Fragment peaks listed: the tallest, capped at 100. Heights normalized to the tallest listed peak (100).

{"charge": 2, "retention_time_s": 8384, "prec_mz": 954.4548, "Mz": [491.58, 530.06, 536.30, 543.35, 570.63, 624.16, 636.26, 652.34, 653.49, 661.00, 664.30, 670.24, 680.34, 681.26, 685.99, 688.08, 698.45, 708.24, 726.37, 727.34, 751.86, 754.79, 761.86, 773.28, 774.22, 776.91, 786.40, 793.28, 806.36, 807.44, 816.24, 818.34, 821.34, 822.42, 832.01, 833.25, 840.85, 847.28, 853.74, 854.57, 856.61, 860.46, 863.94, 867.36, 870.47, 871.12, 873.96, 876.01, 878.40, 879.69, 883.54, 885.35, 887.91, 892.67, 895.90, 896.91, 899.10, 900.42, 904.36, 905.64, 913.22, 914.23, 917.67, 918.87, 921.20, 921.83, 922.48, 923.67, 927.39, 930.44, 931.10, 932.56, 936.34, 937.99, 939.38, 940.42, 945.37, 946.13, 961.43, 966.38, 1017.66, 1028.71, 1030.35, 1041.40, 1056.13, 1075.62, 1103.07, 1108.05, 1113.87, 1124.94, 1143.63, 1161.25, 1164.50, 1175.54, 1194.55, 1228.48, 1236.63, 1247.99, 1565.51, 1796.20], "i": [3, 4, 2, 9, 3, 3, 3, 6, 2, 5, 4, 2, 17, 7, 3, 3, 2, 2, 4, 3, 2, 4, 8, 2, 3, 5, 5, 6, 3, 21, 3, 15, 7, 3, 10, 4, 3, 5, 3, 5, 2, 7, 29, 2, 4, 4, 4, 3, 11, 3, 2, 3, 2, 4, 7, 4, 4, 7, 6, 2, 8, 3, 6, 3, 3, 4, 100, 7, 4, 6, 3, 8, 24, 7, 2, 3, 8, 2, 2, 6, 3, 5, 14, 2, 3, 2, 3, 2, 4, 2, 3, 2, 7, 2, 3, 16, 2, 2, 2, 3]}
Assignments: y6 (786.40); y8 (1030.35); y10 (1228.48); b3 (543.35); b4 (680.34); b6 (878.40); b12++ (807.44); b13++ (863.94); b6-H2O (860.46); a4 (652.34); p-H2O++ (945.37)
Rank 1: [TMT6plex]-LTVHPTPM[Oxidation]SEDC[Carbamidomethyl]LY
Est. probability: 0.95
Modifications: a TMT 6/10/11-plex tag on the N-terminus, oxidation on M8 and carbamidomethylation on C12
Bonds covered: 6 of 13
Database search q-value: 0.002
Termini: one end was not made by the enzyme

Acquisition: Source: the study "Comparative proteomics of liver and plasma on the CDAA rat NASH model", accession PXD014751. The sample is from Rattus norvegicus. The peptides come from proteins digested with trypsin. Setup: Orbitrap Fusion Lumos, CID. The fragment scans are low resolution (about ±0.5 m/z).